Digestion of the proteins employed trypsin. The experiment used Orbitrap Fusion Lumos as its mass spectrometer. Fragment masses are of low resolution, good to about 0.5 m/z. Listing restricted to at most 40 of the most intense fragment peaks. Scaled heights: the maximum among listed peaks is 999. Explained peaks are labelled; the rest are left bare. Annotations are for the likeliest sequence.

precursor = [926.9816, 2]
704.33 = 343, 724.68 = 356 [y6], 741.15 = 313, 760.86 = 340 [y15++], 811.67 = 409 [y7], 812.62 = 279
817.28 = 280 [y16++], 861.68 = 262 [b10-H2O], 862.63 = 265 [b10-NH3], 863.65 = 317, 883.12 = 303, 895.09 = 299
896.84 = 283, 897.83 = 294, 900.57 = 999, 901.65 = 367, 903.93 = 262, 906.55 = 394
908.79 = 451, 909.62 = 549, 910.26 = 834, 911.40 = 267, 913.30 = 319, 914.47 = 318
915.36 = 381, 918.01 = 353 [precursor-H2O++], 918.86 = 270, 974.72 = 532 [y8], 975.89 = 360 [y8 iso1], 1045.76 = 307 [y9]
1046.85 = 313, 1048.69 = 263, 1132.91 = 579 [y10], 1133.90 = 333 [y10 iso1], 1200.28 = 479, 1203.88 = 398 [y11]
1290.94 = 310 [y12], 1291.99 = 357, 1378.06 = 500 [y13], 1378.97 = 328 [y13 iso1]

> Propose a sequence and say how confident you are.
1) GYLAASSASAYSHVSLLR | near certain